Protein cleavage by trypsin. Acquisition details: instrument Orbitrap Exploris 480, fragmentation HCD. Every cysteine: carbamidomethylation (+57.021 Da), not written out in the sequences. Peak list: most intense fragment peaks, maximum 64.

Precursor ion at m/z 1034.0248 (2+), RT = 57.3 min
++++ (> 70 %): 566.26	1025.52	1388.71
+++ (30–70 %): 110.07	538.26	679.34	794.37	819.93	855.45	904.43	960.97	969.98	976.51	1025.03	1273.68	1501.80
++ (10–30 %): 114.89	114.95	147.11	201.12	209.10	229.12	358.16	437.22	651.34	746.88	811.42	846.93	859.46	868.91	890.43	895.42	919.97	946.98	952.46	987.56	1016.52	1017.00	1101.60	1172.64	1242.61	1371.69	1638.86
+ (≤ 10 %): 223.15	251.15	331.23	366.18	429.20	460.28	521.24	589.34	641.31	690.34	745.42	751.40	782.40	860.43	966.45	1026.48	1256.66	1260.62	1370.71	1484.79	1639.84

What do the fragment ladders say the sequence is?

Precursor neutral mass is 2066.035 Da (m/z 1034.0248, charge state 2+).

Take water plus a proton (19.018) as the start and read the y series from the C-terminus:
y1 147.11: +128.09 = K
y3 331.23: +184.12 = a gap that may be A + L/I (this step gives no order)
y4 460.28: +129.05 = E
y6 745.42: +285.14 = a gap that may be E + R, or V + W (this step gives no order)
y7 859.46: +114.04 = N
y8 987.56: +128.10 = K
y9 1101.60: +114.04 = N
y10 1172.64: +71.04 = A
y11 1273.68: +101.04 = T
y12 1388.71: +115.03 = D
y13 1501.80: +113.09 = L/I
y14 1638.86: +137.06 = H
Taking the last y ion from MH+ leaves 428.18 = residues not identified by this step

Reading from the N-terminal end, the b series starts at a proton (1.007):
b2 229.12: +228.11 = a gap that may be D + L/I, or E + V, or M + P (this step gives no order)
b3 358.16: +129.04 = E
b4 429.20: +71.04 = A
b5 566.26: +137.06 = H
b6 679.34: +113.08 = L/I
b7 794.37: +115.03 = D
b8 895.42: +101.05 = T
b9 966.45: +71.03 = A

Combined: <gap 228.11>EAHLDTANKN<gap 285.14>E<gap 184.12>K. These steps give only the mass of each gap. L stands for leucine or isoleucine, which have the same mass.

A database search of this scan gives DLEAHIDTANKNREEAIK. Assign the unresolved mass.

The gap of 228.11 is DL, calculated 228.111.
The gap of 285.14 is RE, calculated 285.144.
The gap of 184.12 is AI, calculated 184.121.
Whole peptide: calculated 2066.039 Da, measured 2066.035.

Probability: 99%
Assignments: 1025.52 is p-NH3²⁺, 566.26 is b5, 1388.71 is y12, 1273.68 is y11, 960.97 is b17²⁺, 819.93 is y14²⁺, 538.26 is a5, 110.07 is imm. H, 1501.80 is y13, 855.45 is y15²⁺, 794.37 is b7, 904.43 is b16²⁺, 679.34 is b6, 1025.03 is p-H2O²⁺, 976.51 is y17²⁺, 358.16 is b3, 229.12 is b2, 201.12 is a2, 1172.64 is y10, 868.91 is b15²⁺, 1101.60 is y9, 859.46 is y7, 919.97 is y16²⁺, 846.93 is y15-NH3²⁺, 1371.69 is y12-NH3, 651.34 is a6, 1638.86 is y14, 895.42 is b8, 987.56 is y8, 147.11 is y1, 952.46 is b17-NH3²⁺, 811.42 is y14-NH3²⁺, 209.10 is int. AH, 331.23 is y3, 429.20 is b4, 366.18 is int. HID, 460.28 is y4, 251.15 is int. HI, 745.42 is y6, 223.15 is int. HI-CO, 751.40 is y13²⁺, 1256.66 is y11-NH3, 966.45 is b9